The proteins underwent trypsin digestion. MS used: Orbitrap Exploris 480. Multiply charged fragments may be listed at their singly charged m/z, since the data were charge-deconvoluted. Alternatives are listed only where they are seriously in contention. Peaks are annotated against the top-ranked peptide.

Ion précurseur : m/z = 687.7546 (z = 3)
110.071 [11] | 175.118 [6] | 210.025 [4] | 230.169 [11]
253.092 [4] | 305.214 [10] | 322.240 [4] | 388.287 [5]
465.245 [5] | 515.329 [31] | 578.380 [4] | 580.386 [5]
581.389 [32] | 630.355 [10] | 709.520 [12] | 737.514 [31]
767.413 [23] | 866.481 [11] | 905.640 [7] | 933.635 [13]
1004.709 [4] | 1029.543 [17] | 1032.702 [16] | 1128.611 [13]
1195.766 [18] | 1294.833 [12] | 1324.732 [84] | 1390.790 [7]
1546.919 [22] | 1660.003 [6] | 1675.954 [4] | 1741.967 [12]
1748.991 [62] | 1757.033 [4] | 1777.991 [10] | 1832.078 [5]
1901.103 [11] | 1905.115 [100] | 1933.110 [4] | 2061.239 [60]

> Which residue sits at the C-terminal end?
It is arginine (R).

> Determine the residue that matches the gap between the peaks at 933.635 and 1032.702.
Here the gap is 99.067, a match for valine (V) with its residue mass of 99.068.

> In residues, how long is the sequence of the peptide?
Number of residues: 13.

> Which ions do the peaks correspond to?
ion	m/z
H immonium	110.071
y1+	175.118
int(HD)	253.092
whole tag	305.214
int(VHDL)	465.245
y5+	515.329
y6+	630.355
a1+	709.520
b1+	737.514
y7+	767.413
y8+	866.481
a3+	905.640
b3+	933.635
a4+	1004.709
y9+	1029.543
b4+	1032.702
y10+	1128.611
b5+	1195.766
b6+	1294.833
y12+	1324.732
b8+	1546.919
b9+	1660.003
precursor+	2061.239

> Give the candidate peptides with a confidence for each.
* [TMTpro]-K[TMTpro]PVVYVHDLVAGR	very strong

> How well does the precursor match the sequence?
Using the theoretical m/z of 687.7537, one obtains an error of +1.4 ppm.

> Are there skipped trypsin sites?
None were missed.